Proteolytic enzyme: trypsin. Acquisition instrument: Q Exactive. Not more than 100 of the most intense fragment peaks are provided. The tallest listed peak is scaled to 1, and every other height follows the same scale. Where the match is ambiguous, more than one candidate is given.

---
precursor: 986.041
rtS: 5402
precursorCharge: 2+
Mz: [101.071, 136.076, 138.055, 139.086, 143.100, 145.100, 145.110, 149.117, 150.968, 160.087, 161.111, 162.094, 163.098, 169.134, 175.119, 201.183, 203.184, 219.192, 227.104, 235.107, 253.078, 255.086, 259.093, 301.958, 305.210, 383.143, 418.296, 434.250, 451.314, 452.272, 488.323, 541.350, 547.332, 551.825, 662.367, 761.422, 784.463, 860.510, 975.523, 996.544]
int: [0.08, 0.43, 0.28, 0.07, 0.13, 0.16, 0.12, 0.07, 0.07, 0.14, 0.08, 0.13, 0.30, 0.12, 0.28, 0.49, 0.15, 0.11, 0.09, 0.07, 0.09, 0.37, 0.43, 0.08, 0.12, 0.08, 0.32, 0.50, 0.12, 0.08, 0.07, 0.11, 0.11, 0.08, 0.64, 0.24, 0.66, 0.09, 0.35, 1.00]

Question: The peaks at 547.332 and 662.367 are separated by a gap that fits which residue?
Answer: Subtraction gives 115.035, which matches the residue mass of aspartate (D) (115.027).

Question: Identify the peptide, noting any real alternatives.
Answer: (+304.21)-ELDVVDPDGSVPVGLR
Confidence: 99%

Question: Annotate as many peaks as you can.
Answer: 175.119 y1, 305.210 cleaved tag, 434.250 b1, 541.350 y5, 547.332 b2, 662.367 b3, 761.422 b4, 784.463 y8, 860.510 b5, 975.523 b6, 996.544 y10